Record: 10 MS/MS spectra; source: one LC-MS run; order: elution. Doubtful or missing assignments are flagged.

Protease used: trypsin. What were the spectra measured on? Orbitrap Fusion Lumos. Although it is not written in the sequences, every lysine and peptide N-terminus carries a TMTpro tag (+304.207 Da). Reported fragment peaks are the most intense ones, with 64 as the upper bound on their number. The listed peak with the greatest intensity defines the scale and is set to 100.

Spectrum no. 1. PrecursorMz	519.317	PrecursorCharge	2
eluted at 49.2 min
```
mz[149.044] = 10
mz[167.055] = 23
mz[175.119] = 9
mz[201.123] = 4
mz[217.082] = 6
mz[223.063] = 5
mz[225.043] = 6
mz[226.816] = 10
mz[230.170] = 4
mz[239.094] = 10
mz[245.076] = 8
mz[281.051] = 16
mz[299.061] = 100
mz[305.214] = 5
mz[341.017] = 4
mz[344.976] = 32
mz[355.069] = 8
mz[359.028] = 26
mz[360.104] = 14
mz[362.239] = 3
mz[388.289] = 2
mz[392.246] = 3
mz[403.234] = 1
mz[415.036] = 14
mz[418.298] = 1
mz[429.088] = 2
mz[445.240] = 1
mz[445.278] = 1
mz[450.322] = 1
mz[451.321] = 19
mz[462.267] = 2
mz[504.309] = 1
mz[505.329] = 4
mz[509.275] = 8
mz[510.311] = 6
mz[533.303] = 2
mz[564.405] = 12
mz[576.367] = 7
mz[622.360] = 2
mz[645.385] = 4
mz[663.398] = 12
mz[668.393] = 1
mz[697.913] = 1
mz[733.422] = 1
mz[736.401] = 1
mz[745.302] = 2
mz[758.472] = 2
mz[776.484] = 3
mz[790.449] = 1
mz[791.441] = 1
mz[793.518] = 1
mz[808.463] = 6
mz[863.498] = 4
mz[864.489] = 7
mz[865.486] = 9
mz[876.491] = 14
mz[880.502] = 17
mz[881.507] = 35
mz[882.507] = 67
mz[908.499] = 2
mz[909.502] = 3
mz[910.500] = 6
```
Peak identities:
y1 175.12
cleaved tag 305.21
b1 392.25
y4-NH3 445.24
y4 462.27
b2 505.33
precursor-H2O^2 510.31
y5 533.30
b3 576.37
b4-H2O 645.39
b4 663.40
b5-H2O 758.47
b5 776.48
Rank 1: SLASLSR (85%)
Calculated mass: 1036.6201 Da

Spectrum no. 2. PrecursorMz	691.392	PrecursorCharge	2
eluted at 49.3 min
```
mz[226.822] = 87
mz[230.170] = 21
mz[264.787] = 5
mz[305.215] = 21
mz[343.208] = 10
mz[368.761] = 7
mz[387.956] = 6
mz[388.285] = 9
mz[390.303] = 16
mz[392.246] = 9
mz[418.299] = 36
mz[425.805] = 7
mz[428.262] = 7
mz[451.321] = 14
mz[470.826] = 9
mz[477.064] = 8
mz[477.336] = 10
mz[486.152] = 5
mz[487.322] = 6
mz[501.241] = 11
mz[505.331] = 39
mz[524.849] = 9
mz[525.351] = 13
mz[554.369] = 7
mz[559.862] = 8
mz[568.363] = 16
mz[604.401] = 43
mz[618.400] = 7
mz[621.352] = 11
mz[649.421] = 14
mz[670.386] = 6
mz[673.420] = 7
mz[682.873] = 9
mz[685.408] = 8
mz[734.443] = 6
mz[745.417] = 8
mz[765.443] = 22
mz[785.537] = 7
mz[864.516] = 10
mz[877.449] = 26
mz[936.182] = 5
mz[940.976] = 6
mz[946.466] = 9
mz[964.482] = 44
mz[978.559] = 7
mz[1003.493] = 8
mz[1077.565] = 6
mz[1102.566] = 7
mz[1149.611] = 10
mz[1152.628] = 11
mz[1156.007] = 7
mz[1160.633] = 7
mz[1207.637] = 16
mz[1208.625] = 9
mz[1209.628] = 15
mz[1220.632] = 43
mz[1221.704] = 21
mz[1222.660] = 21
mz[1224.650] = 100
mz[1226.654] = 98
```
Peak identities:
cleaved tag 305.22
a1 390.30
b1 418.30
a2 477.34
b2-H2O 487.32
y4-NH3 501.24
b2 505.33
precursor-NH3^2 682.87
b4 765.44
b5 864.52
y7 877.45
y8-H2O 946.47
y8 964.48
b6 978.56
Rank 1: ISPYVNQTR (80%)

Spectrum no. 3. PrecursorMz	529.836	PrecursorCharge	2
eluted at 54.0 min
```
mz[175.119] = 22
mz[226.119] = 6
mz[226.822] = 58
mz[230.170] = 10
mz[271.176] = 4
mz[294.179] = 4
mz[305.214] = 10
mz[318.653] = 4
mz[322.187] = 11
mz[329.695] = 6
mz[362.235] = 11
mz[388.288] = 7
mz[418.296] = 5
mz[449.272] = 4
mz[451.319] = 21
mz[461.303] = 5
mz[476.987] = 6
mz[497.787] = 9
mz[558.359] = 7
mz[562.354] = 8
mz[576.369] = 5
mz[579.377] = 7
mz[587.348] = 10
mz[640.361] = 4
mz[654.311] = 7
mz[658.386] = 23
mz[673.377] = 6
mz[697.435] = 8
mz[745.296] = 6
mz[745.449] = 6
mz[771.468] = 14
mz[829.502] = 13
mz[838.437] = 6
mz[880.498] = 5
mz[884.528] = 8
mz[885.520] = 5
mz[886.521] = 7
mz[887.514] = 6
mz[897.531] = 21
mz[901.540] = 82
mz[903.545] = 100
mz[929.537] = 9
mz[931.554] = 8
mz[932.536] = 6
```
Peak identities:
y1 175.12
y2-NH3 271.18
cleaved tag 305.21
b1 362.24
b3 587.35
b4 658.39
y6 697.44
b5 771.47
Rank 1: GPQALLR (75%)

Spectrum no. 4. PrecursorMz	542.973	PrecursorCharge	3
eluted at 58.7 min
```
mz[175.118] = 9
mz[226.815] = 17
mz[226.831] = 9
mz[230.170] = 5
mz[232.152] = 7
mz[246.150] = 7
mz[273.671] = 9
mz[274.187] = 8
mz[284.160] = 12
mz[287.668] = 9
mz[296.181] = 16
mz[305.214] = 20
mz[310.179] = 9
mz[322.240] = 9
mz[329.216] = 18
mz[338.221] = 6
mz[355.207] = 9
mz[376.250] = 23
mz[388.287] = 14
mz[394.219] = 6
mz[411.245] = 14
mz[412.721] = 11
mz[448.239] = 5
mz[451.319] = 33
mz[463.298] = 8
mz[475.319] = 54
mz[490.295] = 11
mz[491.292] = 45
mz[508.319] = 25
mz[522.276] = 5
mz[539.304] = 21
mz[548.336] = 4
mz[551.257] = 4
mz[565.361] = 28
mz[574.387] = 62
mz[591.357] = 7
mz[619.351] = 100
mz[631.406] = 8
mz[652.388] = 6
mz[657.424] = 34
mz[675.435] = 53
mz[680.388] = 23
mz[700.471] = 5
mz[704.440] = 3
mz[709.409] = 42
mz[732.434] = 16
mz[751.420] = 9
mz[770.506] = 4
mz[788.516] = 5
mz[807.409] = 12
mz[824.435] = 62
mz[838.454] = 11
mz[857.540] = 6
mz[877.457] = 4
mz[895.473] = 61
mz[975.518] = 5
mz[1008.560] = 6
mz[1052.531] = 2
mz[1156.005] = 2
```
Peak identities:
cleaved tag 305.21
y6^2 448.24
y1 451.32
a1 463.30
b1 491.29
a2 591.36
b2 619.35
a3 704.44
b3 732.43
y4 751.42
y6-H2O 877.46
y6 895.47
y7 1008.56
Rank 1: WQLSGGNEK (45%); alternatively WQLSGGENK (5%)

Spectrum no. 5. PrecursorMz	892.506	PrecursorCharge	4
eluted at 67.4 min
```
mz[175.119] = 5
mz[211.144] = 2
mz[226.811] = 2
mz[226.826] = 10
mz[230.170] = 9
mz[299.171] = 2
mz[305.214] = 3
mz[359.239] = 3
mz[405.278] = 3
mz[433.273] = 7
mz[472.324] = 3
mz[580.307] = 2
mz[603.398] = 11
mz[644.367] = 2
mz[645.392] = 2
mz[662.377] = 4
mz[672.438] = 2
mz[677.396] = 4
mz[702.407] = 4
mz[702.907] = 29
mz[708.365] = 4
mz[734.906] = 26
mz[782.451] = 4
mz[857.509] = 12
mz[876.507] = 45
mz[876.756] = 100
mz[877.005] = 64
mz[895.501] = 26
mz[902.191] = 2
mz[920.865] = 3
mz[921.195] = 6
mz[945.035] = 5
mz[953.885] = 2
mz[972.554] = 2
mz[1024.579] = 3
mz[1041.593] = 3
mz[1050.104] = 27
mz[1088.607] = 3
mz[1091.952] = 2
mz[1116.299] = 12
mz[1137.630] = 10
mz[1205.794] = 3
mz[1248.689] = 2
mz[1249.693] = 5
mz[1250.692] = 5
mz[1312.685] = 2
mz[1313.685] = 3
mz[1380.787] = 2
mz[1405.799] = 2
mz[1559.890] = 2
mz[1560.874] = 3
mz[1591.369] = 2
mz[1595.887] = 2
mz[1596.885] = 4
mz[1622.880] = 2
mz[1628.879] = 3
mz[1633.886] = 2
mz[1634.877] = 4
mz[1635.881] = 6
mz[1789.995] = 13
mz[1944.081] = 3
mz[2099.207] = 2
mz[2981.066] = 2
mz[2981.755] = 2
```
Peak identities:
y1 175.12
cleaved tag 305.21
y3 359.24
a1 405.28
b1 433.27
y4 472.32
b2 580.31
y8^2 603.40
b3-CH4SO 644.37
int KDP 645.39
int NDK 662.38
y6 672.44
b7^2 677.40
int GKDP 702.41
b3 708.37
b8^2 734.91
y11^2 782.45
precursor-CH4SO^4 876.51
precursor-CH4SO^4 13C 876.76
precursor-CH4SO^4 13C2 877.01
y13^2 895.50
y20^3 920.87
y20^3 13C 921.20
y14^2 945.04
y21^3 953.89
y16-NH3^2 1041.59
y16^2 1050.10
y8 1205.79
y20^2 1380.79
b21-H2O^2 1595.89
y13 1790.00
y16 2099.21
Rank 1: QM[Oxidation]QVGGKDPLVPEENDKTTVIALR (99%)
Calculated mass: 3565.9960 Da

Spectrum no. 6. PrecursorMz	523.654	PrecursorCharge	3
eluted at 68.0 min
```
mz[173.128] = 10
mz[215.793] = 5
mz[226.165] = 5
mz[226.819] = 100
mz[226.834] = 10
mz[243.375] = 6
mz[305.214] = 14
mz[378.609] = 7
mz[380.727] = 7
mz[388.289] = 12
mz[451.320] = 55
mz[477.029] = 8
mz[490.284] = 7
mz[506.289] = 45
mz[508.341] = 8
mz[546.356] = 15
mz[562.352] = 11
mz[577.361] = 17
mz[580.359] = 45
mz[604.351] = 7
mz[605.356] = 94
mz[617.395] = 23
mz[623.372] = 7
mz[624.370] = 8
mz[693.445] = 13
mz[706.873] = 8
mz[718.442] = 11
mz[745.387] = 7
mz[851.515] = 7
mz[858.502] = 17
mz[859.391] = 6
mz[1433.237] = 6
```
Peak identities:
y1^2 226.17
cleaved tag 305.21
y1 451.32
b2 506.29
y2-H2O 562.35
a3 577.36
y2 580.36
b3 605.36
y3 693.45
b4 718.44
y5 851.52
b6-H2O 858.50
Rank 1: SNVIASLEK (95%)
Calculated mass: 1567.9431 Da

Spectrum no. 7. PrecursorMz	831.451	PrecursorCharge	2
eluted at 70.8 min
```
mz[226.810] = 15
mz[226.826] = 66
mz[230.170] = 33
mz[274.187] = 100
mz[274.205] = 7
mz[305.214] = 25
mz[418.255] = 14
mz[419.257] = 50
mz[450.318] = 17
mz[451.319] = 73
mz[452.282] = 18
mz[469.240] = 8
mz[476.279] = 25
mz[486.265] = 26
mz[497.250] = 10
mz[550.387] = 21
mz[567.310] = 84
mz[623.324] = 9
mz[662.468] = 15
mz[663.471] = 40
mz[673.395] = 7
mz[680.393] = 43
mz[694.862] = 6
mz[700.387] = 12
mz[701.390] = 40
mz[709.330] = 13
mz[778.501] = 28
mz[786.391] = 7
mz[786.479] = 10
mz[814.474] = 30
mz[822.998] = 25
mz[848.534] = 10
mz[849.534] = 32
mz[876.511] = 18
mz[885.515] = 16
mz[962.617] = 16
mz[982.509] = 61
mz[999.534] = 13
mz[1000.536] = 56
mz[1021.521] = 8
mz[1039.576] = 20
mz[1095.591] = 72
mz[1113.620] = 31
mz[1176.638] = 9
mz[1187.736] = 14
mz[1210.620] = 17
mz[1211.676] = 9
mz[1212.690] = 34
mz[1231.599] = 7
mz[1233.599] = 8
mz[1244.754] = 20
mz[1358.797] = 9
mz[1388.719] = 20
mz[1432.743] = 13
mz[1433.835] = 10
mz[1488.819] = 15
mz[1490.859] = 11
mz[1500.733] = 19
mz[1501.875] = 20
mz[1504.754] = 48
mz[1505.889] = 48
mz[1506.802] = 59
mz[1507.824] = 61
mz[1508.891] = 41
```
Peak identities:
y2 274.19
cleaved tag 305.21
b1 452.28
y4-NH3 469.24
y4 486.27
int PVYH 497.25
b2 567.31
y5 623.32
b3 680.39
b9^2 694.86
int PVYHPD 709.33
y6 786.39
b5 876.51
y8 982.51
b6 1039.58
y9 1095.59
b7 1176.64
y10 1210.62
b9 1388.72
Rank 1: FDIPVYHPDVR (99%)
Calculated mass: 1660.8898 Da
Another precursor seems to contribute: NGPQLADLVK/2 at m/z 832.00, with y1 451.32, b2 476.28, y2 550.39, y3 663.47, b4 701.39, y4 778.50, b5 814.47, y5 849.53, b6 885.52, y6 962.62, b7 1000.54, b8 1113.62, y8 1187.74, b9 1212.69, y9 1244.75

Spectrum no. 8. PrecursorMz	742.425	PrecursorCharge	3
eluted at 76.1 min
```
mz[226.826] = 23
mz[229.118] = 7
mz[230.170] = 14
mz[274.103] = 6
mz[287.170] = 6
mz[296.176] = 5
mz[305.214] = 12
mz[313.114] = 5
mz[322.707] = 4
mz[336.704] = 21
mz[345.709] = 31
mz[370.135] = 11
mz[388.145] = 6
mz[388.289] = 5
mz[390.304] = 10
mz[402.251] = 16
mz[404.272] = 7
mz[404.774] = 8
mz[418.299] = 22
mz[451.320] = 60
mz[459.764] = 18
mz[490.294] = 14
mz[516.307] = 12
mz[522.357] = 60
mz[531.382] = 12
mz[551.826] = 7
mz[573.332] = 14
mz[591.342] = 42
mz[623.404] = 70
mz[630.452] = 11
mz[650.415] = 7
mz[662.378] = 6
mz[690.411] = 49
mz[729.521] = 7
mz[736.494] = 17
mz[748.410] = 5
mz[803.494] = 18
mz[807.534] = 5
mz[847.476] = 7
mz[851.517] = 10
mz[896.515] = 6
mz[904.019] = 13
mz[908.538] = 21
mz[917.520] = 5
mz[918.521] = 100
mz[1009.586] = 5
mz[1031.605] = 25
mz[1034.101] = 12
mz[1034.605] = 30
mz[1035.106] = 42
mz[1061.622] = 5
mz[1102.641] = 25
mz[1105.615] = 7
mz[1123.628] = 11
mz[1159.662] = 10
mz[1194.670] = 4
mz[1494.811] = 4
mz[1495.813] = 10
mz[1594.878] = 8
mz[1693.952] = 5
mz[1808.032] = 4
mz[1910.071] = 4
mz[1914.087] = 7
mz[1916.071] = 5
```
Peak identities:
int LD 229.12
int TGD 274.10
cleaved tag 305.21
y1 451.32
b2 490.29
y2 522.36
b3-H2O 573.33
b3 591.34
y3 623.40
b4 690.41
y4 736.49
b5 803.49
y5 851.52
y6 908.54
b6 918.52
y7 1009.59
b7 1031.61
b8 1102.64
y9-H2O 1105.62
y9 1123.63
b9 1159.66
y10 1194.67
Rank 1: GQTVLDLAGGTGDLTAK (99%)
Calculated mass: 2224.2560 Da
Another precursor seems to contribute: IIVVSDEVAADTVRK/3 at m/z 741.78, with b2 531.38, b3 630.45, b4 729.52, y4 807.53, y11 1494.81

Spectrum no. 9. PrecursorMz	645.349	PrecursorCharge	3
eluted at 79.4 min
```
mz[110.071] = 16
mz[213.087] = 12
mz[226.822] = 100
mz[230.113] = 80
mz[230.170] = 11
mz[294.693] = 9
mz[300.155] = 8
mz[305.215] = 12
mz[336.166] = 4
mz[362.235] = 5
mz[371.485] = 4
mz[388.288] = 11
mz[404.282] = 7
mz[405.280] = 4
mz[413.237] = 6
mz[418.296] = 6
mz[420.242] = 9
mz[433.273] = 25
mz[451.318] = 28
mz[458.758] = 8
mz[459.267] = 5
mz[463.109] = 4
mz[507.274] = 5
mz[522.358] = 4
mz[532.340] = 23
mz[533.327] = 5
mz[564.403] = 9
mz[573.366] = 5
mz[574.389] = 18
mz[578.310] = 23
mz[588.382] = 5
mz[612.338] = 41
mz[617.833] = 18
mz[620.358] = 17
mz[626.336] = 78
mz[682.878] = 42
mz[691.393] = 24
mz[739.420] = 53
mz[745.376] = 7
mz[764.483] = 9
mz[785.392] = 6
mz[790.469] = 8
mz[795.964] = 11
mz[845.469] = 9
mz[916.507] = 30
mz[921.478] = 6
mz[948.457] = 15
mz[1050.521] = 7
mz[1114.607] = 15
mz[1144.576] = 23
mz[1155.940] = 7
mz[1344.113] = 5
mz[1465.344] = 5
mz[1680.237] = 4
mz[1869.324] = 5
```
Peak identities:
cleaved tag 305.22
b1 420.24
y4 459.27
b2 507.27
b3 578.31
b4 691.39
y6 785.39
b5 790.47
y7 948.46
y9 1144.58
Rank 1: DSAIVPVYYYVNAR (90%)
Calculated mass: 1933.0270 Da

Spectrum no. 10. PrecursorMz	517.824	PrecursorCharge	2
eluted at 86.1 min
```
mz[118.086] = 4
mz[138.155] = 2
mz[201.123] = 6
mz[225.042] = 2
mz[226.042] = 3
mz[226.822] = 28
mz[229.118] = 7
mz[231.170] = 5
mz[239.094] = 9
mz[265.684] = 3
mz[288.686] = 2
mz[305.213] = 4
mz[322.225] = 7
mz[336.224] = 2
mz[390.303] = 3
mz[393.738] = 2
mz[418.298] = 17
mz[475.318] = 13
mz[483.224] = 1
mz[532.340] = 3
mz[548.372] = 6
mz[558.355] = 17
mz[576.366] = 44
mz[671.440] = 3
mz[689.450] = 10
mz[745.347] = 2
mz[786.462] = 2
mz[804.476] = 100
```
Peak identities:
y1 118.09
int ID-CO 201.12
int ID 229.12
y2 231.17
cleaved tag 305.21
a1 390.30
b1 418.30
b2 475.32
a3 548.37
b3-H2O 558.36
b3 576.37
b4-H2O 671.44
b4 689.45
b5-H2O 786.46
b5 804.48
Rank 1: LGTIDLV (60%); alternatively LGTLDIV (30%)